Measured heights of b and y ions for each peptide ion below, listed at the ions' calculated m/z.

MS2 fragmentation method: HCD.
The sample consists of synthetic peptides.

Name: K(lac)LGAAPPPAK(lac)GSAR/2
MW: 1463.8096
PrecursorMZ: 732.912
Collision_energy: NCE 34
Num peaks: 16
175.119 6 y1
314.207 10 b2
371.229 18 b3
379.711 3 y7²⁺
390.210 1 y4
428.238 9 y8²⁺
442.266 8 b4
476.764 20 y9²⁺
513.303 6 b5
758.416 6 y7
855.468 15 y8
952.521 100 y9
1023.558 21 y10
1094.595 5 y11
1151.617 35 y12
1264.701 4 y13

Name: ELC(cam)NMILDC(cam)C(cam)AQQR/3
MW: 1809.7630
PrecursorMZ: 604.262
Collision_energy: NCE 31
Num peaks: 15
175.119 100 y1
216.122 21 y3²⁺
243.134 35 b2
303.178 19 y2
411.671 8 y6²⁺
431.236 25 y3
502.273 55 y4
517.208 7 b4
648.248 44 b5
662.304 37 y5
822.335 32 y6
841.367 15 y13²⁺
937.361 11 y7
1050.446 13 y8
1149.474 4 b9

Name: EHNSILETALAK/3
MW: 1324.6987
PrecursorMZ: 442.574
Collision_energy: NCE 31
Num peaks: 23
147.113 37 y1
201.639 2 y4²⁺
218.150 64 y2
234.596 14 b4²⁺
252.163 6 y5²⁺
267.109 51 b2
291.138 6 b5²⁺
316.684 1 y6²⁺
331.234 34 y3
373.226 7 y7²⁺
381.152 22 b3
402.271 31 y4
462.725 1 b8²⁺
468.184 96 b4
498.243 3 b9²⁺
503.319 96 y5
581.268 60 b5
632.361 100 y6
694.352 20 b6
745.445 60 y7
823.394 4 b7
858.529 1 y8
995.479 1 b9

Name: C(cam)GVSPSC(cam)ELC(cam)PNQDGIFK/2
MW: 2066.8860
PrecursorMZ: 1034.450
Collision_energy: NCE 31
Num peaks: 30
147.113 13 y1
218.059 34 b2
294.181 35 y2
317.128 74 b3
404.160 37 b4
407.265 1 y3
464.287 29 y4
539.753 4 y9²⁺
579.314 9 y5
588.245 5 b6
707.372 13 y6
748.275 5 b7
784.348 7 y13²⁺
821.415 5 y7
832.874 44 y14²⁺
876.390 11 y15²⁺
877.318 11 b8
918.468 100 y8
990.402 26 b9
1078.499 55 y9
1150.433 18 b10
1191.583 28 y10
1247.485 1 b11
1320.625 10 y11
1480.656 7 y12
1567.688 6 y13
1664.741 34 y14
1751.773 10 y15
1850.841 1 y16
1921.788 1 b17

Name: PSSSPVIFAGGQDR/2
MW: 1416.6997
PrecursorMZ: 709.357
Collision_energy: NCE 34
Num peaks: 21
175.119 29 y1
185.092 21 b2
272.124 14 b3
290.146 1 y2
359.156 12 b4
418.204 1 y3
456.209 5 b5
475.226 3 y4
530.283 5 y10²⁺
532.247 16 y5
555.277 7 b6
603.284 23 y6
668.361 2 b7
750.353 57 y7
815.430 2 b8
863.437 43 y8
962.505 14 y9
1059.558 100 y10
1146.590 19 y11
1233.622 32 y12
1320.654 25 y13

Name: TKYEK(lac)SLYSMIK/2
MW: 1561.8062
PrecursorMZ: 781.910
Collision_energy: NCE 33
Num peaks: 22
147.113 40 y1
230.150 56 b2
260.197 27 y2
391.237 12 y3
393.213 25 b3
478.269 32 y4
522.256 5 b4
641.333 25 y5
667.339 6 y10²⁺
722.372 12 b5
731.387 13 y11²⁺
754.417 11 y6
809.404 8 b6
841.449 39 y7
922.488 12 b7
1041.565 41 y8
1085.551 8 b8
1170.608 43 y9
1172.583 14 b9
1303.624 9 b10
1333.671 100 y10
1416.708 5 b11

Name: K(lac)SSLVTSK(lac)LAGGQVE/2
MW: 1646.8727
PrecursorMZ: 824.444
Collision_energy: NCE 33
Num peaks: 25
148.060 52 y1
247.129 100 y2
288.155 74 b2
375.187 62 y3
432.209 3 y4
488.271 69 b4
489.230 15 y5
544.814 11 b9²⁺
560.267 29 y6
580.332 4 b10²⁺
587.340 44 b5
608.843 4 b11²⁺
637.354 3 y12²⁺
673.352 26 y7
688.388 30 b6
775.420 18 b7
873.468 6 y8
960.500 3 y9
975.536 44 b8
1061.547 3 y10
1088.620 16 b9
1159.657 12 b10
1216.678 3 b11
1273.700 4 y12
1401.758 5 b13

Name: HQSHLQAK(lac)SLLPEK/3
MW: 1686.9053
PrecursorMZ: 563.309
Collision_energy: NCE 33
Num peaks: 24
147.113 52 y1
187.108 7 y3²⁺
245.611 10 b4²⁺
266.125 14 b2
276.155 17 y2
302.154 7 b5²⁺
366.183 37 b6²⁺
373.208 100 y3
401.701 12 b7²⁺
486.292 12 y4
490.216 28 b4
501.759 22 b8²⁺
545.275 42 b9²⁺
599.376 5 y5
601.817 12 b10²⁺
603.300 19 b5
658.359 9 b11²⁺
686.408 18 y6
731.358 12 b6
802.395 15 b7
886.524 11 y7
957.562 20 y8
1085.620 8 y9
1089.544 5 b9

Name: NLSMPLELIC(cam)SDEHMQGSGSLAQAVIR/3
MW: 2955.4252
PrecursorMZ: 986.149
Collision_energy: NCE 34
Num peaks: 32
175.119 44 y1
228.134 100 b2
288.203 20 y2
315.166 38 b3
387.271 10 y3
458.309 13 y4
586.367 13 y5
657.404 20 y6
727.880 10 y14²⁺
770.488 8 y7
792.402 4 y15²⁺
849.915 4 y16²⁺
857.520 10 y8
893.431 5 y17²⁺
914.542 18 y9
973.446 15 y18²⁺
1001.574 14 y10
1021.953 3 b18²⁺
1029.988 17 y19²⁺
1058.595 71 y11
1086.530 15 y20²⁺
1151.052 13 y21²⁺
1186.654 68 y12
1207.594 8 y22²⁺
1256.120 36 y23²⁺
1317.694 64 y13
1365.156 3 y25²⁺
1454.753 28 y14
1583.796 15 y15
1698.823 12 y16
1785.855 19 y17
1945.885 21 y18